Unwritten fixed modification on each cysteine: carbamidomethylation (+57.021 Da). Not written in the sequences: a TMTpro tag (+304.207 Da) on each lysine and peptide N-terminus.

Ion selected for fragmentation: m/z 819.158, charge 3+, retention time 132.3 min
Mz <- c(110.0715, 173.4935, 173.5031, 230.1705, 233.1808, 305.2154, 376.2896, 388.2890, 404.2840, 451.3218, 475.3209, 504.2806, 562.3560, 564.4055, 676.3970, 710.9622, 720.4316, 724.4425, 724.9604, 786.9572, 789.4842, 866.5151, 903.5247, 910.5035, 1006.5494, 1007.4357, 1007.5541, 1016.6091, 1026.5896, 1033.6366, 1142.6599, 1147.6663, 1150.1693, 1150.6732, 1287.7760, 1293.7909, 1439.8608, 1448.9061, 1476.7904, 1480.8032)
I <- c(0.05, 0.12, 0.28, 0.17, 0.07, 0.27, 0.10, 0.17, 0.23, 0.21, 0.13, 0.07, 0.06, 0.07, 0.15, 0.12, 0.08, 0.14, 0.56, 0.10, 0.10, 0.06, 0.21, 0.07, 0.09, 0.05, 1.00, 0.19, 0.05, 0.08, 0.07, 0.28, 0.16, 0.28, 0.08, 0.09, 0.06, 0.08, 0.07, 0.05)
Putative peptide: VASNLNLKPGECLK 99%
PTMs: only the fixed ones | Elemental formula: C90[13C]21H190N22[15N]6O30S | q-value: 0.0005 | Source protein: Galectin-1 (Lgals1, P16045) | Protein positions: 6-19 | Neutral mass: 2454.452 Da | Cleavage: one end was not made by the enzyme
Interpreted peaks:
* 305.2154 = intact tag
* 376.2896 = a1
* 404.2840 = b1
* 451.3218 = y1
* 475.3209 = b2
* 504.2806 = y6(2+)
* 562.3560 = b3
* 564.4055 = y2
* 676.3970 = b4
* 720.4316 = y7(2+)
* 724.4425 = y3
* 724.9604 = b8(2+)
* 789.4842 = b5
* 866.5151 = b11(2+)
* 903.5247 = b6
* 910.5035 = y5
* 1007.5541 = y6
* 1016.6091 = b7
* 1026.5896 = y13(2+)
* 1439.8608 = y7
* 1448.9061 = b8

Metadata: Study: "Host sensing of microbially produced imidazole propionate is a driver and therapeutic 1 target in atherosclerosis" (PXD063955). Sample from Mus musculus. Cleaved with trypsin. Acquisition details: instrument Orbitrap Fusion, fragmentation HCD.